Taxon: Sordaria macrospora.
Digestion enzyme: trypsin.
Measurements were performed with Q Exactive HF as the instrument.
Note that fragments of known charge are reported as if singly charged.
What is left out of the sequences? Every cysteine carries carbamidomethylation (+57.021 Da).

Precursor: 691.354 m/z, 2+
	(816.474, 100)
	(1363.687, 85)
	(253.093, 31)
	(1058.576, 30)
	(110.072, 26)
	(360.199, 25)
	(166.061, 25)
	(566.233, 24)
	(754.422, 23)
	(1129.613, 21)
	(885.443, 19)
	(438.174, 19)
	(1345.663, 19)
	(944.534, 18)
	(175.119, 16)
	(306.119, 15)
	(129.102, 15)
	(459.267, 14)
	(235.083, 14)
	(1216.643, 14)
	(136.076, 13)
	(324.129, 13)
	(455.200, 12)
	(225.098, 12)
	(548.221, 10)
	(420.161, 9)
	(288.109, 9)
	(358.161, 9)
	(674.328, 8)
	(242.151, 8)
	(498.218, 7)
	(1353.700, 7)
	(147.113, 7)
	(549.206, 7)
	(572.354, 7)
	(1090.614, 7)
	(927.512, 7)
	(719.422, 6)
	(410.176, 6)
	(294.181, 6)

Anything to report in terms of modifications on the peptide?
Yes, the peptide is modified: formylation on the N-terminus.

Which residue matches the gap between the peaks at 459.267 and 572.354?
The gap comes to 113.087. The residue that fits is leucine or isoleucine (L/I), residue mass 113.084.

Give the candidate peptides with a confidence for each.
(fo)-HSANQPFLVGQR
ID confidence: probable

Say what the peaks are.
110.07	imm(H)
166.06	b(1)
175.12	y(1)
225.10	a(2)
235.08	b(2)-H2O
253.09	b(2)
306.12	b(3)-H2O
324.13	b(3)
360.20	y(3)
410.18	a(4)
420.16	b(4)-H2O
438.17	b(4)
459.27	y(4)
548.22	b(5)-H2O
549.21	b(5)-NH3
566.23	b(5)
572.35	y(5)
719.42	y(6)
816.47	y(7)
927.51	y(8)-NH3
944.53	y(8)
1058.58	y(9)
1129.61	y(10)
1216.64	y(11)

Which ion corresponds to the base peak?
The annotation at m/z 816.474 is y(7), which stands for the last 7 residues (PFLVGQR), charge 1+.

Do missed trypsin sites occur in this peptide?
There are none.

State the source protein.
V-type proton ATPase catalytic subunit A (SMACR_07533, A0A8S8ZUJ3), residues 440 to 451.